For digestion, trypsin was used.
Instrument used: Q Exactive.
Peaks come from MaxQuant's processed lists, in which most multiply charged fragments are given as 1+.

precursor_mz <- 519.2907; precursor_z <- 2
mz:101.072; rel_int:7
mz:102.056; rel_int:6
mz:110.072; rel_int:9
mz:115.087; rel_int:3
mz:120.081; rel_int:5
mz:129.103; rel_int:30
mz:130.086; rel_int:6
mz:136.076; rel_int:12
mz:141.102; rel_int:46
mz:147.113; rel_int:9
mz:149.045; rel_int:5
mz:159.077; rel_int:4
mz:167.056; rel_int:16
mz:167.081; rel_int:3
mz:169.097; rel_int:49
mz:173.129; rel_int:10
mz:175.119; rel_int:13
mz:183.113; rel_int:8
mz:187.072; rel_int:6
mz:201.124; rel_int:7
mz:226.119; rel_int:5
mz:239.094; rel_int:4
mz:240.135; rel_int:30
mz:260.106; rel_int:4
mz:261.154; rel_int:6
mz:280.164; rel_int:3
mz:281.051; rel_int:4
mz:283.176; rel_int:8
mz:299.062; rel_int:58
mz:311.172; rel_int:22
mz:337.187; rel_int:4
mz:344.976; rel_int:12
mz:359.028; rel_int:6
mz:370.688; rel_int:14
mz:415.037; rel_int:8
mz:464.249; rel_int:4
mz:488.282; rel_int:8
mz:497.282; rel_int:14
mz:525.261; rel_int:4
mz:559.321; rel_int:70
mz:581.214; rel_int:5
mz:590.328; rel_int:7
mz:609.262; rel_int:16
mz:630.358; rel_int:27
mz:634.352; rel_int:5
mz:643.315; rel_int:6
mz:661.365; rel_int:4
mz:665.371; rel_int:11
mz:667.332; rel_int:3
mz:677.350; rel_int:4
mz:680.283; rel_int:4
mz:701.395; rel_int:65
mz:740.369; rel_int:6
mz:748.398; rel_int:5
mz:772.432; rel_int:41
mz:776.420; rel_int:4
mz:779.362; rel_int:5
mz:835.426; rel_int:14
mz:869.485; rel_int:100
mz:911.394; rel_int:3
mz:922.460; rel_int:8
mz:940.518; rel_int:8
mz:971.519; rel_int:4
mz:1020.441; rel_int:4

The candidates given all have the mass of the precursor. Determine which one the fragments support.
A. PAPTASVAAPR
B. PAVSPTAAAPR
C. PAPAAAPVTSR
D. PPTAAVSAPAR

Answer: C
Count the b and y ions that match: 6 for A, 4 for B, 10 for C and 2 for D.

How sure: 99%
Labelled peaks: 869.49 is y9, 559.32 is y5, 701.40 is y7, 169.10 is b2, 141.10 is a2, 772.43 is y8, 240.14 is internal APA, 630.36 is y6, 311.17 is internal APAA, 175.12 is y1, 173.13 is internal VT-28, 940.52 is y10, 183.11 is internal VT-18, 201.12 is internal VT, 337.19 is b4, 280.16 is y5^2